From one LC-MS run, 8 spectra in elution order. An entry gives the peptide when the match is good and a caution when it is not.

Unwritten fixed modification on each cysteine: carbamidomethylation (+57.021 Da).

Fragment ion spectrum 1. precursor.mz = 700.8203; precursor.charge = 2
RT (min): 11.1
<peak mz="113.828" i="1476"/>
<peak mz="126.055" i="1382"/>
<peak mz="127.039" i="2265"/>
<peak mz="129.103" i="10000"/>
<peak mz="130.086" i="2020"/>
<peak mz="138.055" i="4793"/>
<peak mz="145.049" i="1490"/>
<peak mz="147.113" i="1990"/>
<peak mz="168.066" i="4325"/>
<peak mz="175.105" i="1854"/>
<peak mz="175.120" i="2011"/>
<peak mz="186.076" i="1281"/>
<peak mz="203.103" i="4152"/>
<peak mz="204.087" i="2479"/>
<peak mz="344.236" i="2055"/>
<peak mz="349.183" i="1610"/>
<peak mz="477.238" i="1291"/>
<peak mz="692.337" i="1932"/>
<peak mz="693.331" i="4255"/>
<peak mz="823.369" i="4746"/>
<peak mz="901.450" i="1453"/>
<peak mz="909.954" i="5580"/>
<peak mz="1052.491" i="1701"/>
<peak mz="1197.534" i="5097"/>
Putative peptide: TTGSTQMNTQSSR picked at isotope +2
Confidence in the match: 99%
Modified residues: none
Formula: C52H91N19O24S
Intensity explained: 27%
Measured neutral mass: 1399.626 Da (M+2 peak)
Residues the ladder does not order: G3-S4, T5-Q6, N8-T9
Identified fragments: {"y1": 175.120, "y3": 349.183, "y4": 477.238, "y6": 692.337, "y7": 823.369, "y9": 1052.491, "b2": 203.103, "a2": 175.105}

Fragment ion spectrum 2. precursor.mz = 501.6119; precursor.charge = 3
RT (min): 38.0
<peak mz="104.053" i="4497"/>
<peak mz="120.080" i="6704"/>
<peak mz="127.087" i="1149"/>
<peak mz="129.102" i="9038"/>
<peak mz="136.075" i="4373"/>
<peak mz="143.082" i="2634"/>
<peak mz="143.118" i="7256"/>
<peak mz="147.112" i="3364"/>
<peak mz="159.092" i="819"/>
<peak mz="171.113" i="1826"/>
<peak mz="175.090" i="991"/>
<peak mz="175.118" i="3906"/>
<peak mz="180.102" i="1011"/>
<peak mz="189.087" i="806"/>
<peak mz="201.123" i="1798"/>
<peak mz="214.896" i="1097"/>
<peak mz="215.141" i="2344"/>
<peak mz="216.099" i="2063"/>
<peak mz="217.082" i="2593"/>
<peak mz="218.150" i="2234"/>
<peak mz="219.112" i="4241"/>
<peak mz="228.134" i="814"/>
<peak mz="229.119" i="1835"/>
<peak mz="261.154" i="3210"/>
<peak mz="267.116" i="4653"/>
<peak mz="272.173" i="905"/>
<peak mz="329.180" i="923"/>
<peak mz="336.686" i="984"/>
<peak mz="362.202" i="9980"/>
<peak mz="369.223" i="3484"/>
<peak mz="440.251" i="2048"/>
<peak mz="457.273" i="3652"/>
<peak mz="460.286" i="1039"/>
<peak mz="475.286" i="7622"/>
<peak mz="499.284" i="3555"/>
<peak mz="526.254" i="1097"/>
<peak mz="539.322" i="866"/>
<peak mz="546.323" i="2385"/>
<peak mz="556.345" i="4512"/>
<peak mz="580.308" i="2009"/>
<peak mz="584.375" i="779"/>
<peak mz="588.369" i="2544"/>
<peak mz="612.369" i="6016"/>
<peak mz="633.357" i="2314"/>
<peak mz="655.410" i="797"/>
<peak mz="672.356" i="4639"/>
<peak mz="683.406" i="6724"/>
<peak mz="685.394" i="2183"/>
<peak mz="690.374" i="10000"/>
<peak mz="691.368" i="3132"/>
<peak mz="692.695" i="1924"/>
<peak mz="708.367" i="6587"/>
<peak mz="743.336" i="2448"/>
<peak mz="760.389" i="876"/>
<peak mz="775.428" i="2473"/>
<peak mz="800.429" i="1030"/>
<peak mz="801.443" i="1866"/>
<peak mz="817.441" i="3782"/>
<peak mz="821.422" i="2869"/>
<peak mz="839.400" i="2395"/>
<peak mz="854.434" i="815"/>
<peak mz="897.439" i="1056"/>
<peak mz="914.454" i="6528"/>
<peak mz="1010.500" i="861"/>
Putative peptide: KLSQVENDLITNK picked at isotope +1
Confidence in the match: 99%
Modified residues: none
Formula: C64H112N18O23
Intensity explained: 32%
Measured neutral mass: 1501.814 Da (M+1 peak)
Residues the ladder does not order: K1-Q4, N7-D8
Identified fragments: {"y1": 147.112, "y2": 261.154, "y3": 362.202, "y4": 475.286, "y5": 588.369, "y7": 817.441, "b4": 457.273, "b5": 556.345, "b6": 685.394, "b8": 914.454, "y1-H2O": 129.102, "b4-NH3": 440.251, "b5-NH3": 539.322, "b8-NH3": 897.439, "b9-NH3": 1010.500, "internal LSQ": 329.180}

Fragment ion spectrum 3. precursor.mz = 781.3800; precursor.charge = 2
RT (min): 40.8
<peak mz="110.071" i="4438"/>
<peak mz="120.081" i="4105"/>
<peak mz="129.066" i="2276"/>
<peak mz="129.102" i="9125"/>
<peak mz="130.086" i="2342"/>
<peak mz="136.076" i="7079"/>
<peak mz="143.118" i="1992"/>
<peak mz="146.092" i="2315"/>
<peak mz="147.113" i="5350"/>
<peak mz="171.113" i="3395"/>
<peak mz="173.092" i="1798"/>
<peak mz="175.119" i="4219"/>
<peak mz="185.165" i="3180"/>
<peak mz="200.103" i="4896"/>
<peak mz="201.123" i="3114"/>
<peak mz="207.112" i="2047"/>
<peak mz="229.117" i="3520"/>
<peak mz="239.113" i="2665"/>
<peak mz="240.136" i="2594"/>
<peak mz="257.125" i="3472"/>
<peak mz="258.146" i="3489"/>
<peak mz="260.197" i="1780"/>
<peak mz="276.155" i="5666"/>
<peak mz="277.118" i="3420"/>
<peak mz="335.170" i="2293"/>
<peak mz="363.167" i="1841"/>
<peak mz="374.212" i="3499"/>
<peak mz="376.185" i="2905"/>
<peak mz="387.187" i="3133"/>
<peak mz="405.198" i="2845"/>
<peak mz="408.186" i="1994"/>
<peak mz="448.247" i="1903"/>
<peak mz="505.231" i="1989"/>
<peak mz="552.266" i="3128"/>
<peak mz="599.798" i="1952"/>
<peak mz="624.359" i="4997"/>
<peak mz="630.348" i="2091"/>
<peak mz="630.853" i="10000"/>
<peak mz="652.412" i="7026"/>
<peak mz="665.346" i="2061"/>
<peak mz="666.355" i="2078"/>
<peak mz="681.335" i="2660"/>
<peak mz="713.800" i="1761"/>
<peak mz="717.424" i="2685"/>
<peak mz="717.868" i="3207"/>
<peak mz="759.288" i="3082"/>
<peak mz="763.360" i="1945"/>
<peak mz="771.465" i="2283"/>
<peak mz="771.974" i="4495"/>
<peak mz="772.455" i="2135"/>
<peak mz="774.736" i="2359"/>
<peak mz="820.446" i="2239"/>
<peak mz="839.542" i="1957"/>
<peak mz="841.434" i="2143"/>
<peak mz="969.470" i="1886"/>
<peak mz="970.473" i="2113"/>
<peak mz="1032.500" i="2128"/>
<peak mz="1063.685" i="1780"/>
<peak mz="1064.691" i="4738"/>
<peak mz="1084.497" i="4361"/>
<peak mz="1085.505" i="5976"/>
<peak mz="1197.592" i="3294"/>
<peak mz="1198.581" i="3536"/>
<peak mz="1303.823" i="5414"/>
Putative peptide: GAAYLDETDHIAAGR picked at isotope +2
Confidence in the match: 99%
Modified residues: none
Formula: C66H102N20O24
Intensity explained: 25%
Measured neutral mass: 1560.745 Da (M+2 peak)
Residues the ladder does not order: G1-A2, E7-D9, H10-I11, A12-G14
Identified fragments: {"y1": 175.119, "y4": 374.212, "y6": 624.359, "y9": 969.470, "y10": 1084.497, "y11": 1197.592, "b2": 129.066, "b3": 200.103, "b4": 363.167, "a4": 335.170, "immonium H": 110.071, "immonium Y": 136.076, "y9 iso1": 970.473, "y10 iso1": 1085.505}

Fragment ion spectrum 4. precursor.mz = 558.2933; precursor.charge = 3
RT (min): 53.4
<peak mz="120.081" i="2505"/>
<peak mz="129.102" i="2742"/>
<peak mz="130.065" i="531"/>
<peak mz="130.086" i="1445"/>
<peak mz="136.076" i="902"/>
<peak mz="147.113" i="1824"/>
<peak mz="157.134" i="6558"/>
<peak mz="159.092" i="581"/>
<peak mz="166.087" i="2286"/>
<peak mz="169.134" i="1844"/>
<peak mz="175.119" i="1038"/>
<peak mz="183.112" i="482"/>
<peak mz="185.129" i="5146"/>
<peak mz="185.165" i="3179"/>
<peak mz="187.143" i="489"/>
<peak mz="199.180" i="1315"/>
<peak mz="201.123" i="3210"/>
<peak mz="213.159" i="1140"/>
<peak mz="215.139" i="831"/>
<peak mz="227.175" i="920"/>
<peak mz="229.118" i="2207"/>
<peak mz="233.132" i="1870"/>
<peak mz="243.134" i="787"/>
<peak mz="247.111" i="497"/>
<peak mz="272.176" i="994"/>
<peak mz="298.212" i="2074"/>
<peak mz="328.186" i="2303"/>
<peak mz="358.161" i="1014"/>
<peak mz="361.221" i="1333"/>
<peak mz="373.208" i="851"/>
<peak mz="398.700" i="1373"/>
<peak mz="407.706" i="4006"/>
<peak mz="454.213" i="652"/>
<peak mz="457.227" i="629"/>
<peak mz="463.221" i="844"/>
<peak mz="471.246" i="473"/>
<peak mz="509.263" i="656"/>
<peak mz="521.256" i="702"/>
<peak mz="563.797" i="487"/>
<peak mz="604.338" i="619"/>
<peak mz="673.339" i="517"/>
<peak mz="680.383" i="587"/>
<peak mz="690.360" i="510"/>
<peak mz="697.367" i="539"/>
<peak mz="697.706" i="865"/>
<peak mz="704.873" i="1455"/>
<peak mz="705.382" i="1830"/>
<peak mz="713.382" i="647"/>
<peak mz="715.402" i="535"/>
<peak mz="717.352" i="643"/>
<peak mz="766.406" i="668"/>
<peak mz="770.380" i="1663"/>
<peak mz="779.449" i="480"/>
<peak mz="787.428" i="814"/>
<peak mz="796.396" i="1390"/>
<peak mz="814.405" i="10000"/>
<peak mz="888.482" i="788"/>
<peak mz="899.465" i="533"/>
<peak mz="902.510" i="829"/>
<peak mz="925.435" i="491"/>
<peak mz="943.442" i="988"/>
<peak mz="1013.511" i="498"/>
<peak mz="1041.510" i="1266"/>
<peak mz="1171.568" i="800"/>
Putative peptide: VM[+15.9949]WLINGHTVVSGSR picked at isotope +1
Confidence in the match: 85%
Other possibilities: anything else (confidence 15%)
Modified residues: oxidation on M2
Formula: C73H118N22O21S
Intensity explained: 9%
Measured neutral mass: 1671.858 Da (M+1 peak)
Residues the ladder does not order: V1-M2, W3-L4, G7-H8, V10-S14
Identified fragments: {"y1": 175.119, "y6": 604.338, "y7": 705.382, "y9": 899.465, "y10": 1013.511, "y11++": 563.797, "y13++": 713.382, "b2": 247.111, "y13-NH3++": 704.873, "b2-CH4SO": 183.112, "immonium W": 159.092}

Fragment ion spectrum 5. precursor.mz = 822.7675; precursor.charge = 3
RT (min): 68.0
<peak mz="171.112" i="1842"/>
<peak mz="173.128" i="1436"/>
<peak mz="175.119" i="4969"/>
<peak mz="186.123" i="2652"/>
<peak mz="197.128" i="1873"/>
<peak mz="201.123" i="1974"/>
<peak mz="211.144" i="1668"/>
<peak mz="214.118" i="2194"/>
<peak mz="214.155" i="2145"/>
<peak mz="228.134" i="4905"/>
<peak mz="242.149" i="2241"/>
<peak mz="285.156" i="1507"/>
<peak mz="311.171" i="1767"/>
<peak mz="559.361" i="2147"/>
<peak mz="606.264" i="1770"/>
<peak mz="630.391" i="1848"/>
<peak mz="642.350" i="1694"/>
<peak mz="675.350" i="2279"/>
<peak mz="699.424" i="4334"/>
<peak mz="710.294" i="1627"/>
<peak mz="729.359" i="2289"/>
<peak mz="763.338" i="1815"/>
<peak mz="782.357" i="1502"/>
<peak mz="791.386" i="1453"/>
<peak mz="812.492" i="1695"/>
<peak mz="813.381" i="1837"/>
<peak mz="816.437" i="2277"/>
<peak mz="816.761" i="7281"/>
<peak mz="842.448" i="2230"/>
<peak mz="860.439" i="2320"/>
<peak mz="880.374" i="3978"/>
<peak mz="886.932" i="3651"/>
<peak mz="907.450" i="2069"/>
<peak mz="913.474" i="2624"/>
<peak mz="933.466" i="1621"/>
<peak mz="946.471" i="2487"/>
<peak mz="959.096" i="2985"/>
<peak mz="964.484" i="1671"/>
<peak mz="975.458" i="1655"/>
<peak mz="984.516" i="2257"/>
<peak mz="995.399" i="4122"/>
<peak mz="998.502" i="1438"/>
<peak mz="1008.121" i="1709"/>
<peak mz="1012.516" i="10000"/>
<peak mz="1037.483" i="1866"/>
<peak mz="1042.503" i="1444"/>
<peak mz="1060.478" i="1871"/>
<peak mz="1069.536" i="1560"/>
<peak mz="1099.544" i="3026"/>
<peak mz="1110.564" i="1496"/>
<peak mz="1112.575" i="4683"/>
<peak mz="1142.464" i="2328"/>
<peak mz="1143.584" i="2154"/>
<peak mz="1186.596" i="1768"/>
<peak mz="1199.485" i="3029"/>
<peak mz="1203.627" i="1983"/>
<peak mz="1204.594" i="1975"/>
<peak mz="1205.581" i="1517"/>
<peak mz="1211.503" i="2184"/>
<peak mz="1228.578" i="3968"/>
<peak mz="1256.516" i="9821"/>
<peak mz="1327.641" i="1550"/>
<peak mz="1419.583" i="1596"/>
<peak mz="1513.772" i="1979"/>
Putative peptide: QLSLPLHCIRPIPQNTMFGSR picked at isotope +1
Confidence in the match: 70%
Other possibilities: anything else (confidence 30%)
Measured neutral mass: 2465.281 Da (M+1 peak)
Identified fragments: {"y1": 175.119, "y9": 1037.483, "y15++": 907.450, "y17++": 1012.516, "y19++": 1112.575, "b2": 242.149, "b3-H2O": 311.171, "a2": 214.155, "prec-H2O+++": 816.437, "prec-NH3+++": 816.761}

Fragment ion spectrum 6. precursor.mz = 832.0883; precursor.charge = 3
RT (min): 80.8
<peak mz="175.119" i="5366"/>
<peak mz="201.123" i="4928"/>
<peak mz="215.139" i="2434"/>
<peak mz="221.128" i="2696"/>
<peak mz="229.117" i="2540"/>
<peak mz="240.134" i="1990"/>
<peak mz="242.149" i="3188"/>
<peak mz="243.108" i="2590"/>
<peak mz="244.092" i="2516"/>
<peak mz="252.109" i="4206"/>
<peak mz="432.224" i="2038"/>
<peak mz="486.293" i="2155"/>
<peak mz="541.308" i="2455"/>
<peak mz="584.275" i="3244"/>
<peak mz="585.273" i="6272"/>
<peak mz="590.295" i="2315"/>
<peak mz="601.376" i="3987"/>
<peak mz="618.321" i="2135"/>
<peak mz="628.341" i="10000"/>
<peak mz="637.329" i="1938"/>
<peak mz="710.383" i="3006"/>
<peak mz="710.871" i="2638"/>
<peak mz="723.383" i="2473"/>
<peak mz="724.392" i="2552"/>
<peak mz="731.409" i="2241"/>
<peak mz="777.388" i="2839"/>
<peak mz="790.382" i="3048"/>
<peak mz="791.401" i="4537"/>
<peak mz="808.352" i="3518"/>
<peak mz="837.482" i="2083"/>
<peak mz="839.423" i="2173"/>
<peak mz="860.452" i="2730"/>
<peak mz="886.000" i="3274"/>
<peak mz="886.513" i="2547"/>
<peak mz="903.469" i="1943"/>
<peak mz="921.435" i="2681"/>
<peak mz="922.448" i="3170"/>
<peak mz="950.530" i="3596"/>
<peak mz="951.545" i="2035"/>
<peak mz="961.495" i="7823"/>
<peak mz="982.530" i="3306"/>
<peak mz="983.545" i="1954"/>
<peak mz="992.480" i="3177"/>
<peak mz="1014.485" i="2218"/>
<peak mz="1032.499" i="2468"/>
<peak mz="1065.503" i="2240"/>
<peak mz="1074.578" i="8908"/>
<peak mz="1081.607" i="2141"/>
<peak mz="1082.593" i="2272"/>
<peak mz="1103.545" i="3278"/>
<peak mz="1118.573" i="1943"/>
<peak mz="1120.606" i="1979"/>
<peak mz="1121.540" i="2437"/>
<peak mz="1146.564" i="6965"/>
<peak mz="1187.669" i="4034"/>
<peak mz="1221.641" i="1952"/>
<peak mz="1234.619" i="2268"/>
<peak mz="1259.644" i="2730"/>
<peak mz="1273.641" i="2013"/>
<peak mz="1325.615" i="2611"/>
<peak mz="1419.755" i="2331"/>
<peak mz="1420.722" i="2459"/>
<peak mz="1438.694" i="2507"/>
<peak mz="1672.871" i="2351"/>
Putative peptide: VLRGDPSNYSGILEALNFDGNNK picked at isotope +1
Confidence in the match: 90%
Modified residues: none
Formula: C108H169N31O37
Intensity explained: 15%
Measured neutral mass: 2493.243 Da (M+1 peak)
Residues the ladder does not order: V1-D5, P6-N8, Y9-G11, N17-D19, G20-K23
Identified fragments: {"y4": 432.224, "y7": 808.352, "y8": 921.435, "y9": 992.480, "y10": 1121.540, "y11": 1234.619, "b5": 541.308, "b8": 839.423, "b11": 1146.564, "b12": 1259.644}

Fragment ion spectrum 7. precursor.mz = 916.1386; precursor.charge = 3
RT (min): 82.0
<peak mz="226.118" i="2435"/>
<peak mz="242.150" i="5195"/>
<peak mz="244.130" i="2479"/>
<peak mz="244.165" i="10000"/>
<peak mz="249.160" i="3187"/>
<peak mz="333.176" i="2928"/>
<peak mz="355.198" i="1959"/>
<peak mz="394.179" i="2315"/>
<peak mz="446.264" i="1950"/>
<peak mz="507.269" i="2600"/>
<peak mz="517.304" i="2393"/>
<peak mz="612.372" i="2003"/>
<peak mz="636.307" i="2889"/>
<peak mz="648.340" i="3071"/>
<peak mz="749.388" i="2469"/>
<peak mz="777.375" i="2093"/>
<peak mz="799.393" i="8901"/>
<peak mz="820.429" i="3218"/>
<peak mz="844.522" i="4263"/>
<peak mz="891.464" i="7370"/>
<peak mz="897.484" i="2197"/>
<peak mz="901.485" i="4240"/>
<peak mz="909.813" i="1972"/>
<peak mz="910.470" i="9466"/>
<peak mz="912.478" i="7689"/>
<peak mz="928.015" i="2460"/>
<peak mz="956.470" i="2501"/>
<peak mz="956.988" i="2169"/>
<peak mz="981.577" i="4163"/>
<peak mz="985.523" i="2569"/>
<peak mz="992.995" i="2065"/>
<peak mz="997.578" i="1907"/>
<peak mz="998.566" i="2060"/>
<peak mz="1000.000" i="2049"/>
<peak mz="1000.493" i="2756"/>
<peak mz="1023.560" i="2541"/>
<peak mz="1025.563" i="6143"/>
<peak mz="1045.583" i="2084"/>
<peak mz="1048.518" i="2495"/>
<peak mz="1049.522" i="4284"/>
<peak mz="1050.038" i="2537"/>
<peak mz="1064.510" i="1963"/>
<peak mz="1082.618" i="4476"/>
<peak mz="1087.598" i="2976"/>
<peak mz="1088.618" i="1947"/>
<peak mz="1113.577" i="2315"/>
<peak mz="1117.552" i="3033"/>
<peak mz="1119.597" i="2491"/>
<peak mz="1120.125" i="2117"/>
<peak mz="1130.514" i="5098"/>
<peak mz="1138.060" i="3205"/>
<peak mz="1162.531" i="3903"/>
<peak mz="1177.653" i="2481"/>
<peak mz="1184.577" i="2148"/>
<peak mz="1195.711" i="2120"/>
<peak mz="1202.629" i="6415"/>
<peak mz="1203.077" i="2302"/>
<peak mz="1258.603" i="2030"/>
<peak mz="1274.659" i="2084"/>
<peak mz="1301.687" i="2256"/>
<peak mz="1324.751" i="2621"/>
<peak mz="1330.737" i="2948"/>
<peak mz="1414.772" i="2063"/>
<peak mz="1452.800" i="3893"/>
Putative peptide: LYDKQEN[+0.9840]GTMLGAELTHTLLALGEK
Confidence in the match: 85%
Other possibilities: anything else (confidence 15%)
Modified residues: deamidation on N7
Formula: C120H196N30O41S
Intensity explained: 30%
Measured neutral mass: 2745.394 Da
Residues the ladder does not order: L1-Q5, G8-L11, G12-A13, T18-L20, G23-K25
Identified fragments: {"y3": 333.176, "y4": 446.264, "y5": 517.304, "y8": 844.522, "y9": 981.577, "y10": 1082.618, "y11": 1195.711, "y12": 1324.751, "y14": 1452.800, "y18++": 928.015, "y19++": 985.523, "y20++": 1050.038, "b5": 648.340, "b6": 777.375, "y6-H2O": 612.372, "a2": 249.160, "a6": 749.388, "prec-NH3+++": 910.470, "internal LGA": 242.150}

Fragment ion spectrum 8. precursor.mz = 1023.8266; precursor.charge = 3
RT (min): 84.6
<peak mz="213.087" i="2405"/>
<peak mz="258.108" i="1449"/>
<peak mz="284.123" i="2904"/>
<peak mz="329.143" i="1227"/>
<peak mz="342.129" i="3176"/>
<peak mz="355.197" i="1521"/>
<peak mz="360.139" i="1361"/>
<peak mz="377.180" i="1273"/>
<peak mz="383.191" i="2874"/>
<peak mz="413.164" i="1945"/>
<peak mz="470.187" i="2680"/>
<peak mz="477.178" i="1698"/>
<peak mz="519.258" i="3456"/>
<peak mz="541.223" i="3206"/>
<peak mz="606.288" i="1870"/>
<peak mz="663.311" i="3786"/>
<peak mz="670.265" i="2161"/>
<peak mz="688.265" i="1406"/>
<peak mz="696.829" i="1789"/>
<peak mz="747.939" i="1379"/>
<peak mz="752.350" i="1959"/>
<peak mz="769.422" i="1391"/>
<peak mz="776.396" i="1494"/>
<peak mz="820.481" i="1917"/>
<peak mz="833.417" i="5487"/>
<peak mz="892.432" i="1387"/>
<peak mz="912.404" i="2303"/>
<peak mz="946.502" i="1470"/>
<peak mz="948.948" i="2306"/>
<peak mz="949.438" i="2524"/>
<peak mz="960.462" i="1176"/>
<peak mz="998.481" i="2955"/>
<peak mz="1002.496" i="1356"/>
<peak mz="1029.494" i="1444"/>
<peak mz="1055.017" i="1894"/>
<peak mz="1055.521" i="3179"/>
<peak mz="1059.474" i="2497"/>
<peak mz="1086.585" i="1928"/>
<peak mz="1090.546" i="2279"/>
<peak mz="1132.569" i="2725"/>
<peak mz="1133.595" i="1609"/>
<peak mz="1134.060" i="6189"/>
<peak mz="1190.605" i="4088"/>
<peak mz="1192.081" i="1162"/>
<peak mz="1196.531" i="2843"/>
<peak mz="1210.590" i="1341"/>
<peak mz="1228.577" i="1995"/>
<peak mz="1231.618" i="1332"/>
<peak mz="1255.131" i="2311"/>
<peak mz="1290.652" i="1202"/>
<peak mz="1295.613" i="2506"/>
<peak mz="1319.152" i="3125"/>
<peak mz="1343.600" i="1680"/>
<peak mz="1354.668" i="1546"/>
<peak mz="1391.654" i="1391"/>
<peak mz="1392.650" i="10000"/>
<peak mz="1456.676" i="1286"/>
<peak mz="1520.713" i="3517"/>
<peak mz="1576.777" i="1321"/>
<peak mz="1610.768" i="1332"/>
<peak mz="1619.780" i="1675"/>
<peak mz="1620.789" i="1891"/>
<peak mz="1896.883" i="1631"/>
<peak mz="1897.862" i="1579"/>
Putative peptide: ETEAGAEISALVNYVQPVHFSSFESAER picked at isotope +2
Confidence in the match: 99%
Modified residues: none
Formula: C135H203N35O47
Intensity explained: 58%
Measured neutral mass: 3068.458 Da (M+2 peak)
Residues the ladder does not order: E1-E3, N13-Y14, S21-R28
Identified fragments: {"y8": 912.404, "y9": 1059.474, "y10": 1196.531, "y11": 1295.613, "y12": 1392.650, "y12++": 696.829, "y13": 1520.713, "y14": 1619.780, "y16": 1896.883, "y16++": 948.948, "y17++": 998.481, "y18++": 1055.017, "y19++": 1090.546, "y20++": 1134.060, "y21++": 1190.605, "y22++": 1255.131, "y23++": 1290.652, "y24++": 1319.152, "y25++": 1354.668, "b3": 360.139, "y13-NH3++": 752.350, "b2-H2O": 213.087, "b3-H2O": 342.129, "b4-H2O": 413.164, "b5-H2O": 470.187, "b6-H2O": 541.223, "b7-H2O": 670.265, "internal EAG": 258.108, "internal EAGA": 329.143, "internal VNY": 377.180, "y18++ iso1": 1055.521, "y14 iso1": 1620.789}

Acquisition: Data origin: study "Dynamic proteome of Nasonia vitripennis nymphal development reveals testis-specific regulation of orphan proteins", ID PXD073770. The sample was taken from Nasonia vitripennis. The digest was prepared with trypsin. Acquisition instrument: Q Exactive HF.